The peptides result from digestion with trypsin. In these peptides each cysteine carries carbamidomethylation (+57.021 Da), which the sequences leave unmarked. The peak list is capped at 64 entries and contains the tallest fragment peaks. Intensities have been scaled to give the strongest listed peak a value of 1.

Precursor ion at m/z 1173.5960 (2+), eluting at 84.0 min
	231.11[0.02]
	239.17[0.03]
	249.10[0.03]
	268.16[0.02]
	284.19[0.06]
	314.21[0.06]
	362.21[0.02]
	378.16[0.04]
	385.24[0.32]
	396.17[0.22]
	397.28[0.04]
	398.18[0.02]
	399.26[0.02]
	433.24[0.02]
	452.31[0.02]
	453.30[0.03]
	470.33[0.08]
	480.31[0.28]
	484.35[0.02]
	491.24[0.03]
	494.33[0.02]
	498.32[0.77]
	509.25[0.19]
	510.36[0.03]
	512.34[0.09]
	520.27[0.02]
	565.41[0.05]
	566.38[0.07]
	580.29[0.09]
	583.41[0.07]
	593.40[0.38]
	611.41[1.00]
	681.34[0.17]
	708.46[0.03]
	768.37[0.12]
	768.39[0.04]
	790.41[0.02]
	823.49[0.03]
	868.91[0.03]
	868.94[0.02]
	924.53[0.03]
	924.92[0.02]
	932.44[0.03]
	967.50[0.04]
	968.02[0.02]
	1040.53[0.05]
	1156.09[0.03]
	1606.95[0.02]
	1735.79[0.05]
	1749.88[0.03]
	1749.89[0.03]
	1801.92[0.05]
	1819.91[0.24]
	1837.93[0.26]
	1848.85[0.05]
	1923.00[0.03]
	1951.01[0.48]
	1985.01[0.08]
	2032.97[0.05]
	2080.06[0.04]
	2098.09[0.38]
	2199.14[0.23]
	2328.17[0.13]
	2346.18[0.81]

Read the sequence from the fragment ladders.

The precursor sits at m/z 1173.5960 with charge 2+, so the neutral mass is 2345.177 Da.

y ladder, read from the C-terminal end, beginning with water plus a proton (19.018):
y? 396.17: +377.15 = a gap (residues unknown)
y? 509.25: +113.08 = L/I
y? 580.29: +71.04 = A
y? 681.34: +101.05 = T
y? 768.37: +87.03 = S
y? 1735.79: +967.42 = a gap (residues unknown)
From the final y ion to the whole peptide (MH+): 610.39 = a gap (residues unknown)

Start at 1.007 (a proton) and follow the b series from the N-terminus:
b? 314.21: +313.20 = a gap (residues unknown)
b? 385.24: +71.03 = A
b? 498.32: +113.08 = L/I
b? 611.41: +113.09 = L/I
b? 708.46: +97.05 = P
b? 823.49: +115.03 = D
b? 924.53: +101.04 = T
b? 1837.93: +913.40 = a gap (residues unknown)
b? 1951.01: +113.08 = L/I
b? 2098.09: +147.08 = F
b? 2199.14: +101.05 = T
The whole peptide (MH+ - H2O) lies 129.03 above the last b ion, matching E

b 924.53 plus y 768.37 differs from the neutral mass plus two protons by 654.29 = a gap (residues unknown)

These steps get as far as <gap 313.20>ALLPDT<gap 654.29>STALFTE, leaving the gaps open. L stands for leucine or isoleucine, which have the same mass.

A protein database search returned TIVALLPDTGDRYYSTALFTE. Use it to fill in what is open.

313.20 Da is TIV, whose residues add up to 313.200.
654.29 Da is GDRYY, whose residues add up to 654.276.
The whole peptide comes to 2345.179 Da, against 2345.177 measured.

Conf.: firm
Explained peaks: 314.21 (b3), 362.21 (int(LFT)), 378.16 (y3-H2O), 385.24 (b4), 396.17 (y3), 397.28 (int(IVAL)), 433.24 (int(TALF)), 470.33 (a5), 480.31 (b5-H2O), 491.24 (y4-H2O), 498.32 (b5), 509.25 (y4), 580.29 (y5), 583.41 (a6), 593.40 (b6-H2O), 611.41 (b6), 681.34 (y6), 708.46 (b7), 768.37 (y7), 823.49 (b8), 924.53 (b9), 924.92 (y16 2+), 967.50 (b18-NH3 2+), 1040.53 (b19-H2O 2+), 1735.79 (y15), 1749.88 (b16-NH3), 1819.91 (b17-H2O), 1837.93 (b17), 1848.85 (y16), 1923.00 (a18), 1951.01 (b18), 2032.97 (y18), 2080.06 (b19-H2O), 2098.09 (b19), 2199.14 (b20), 2346.18 (prec)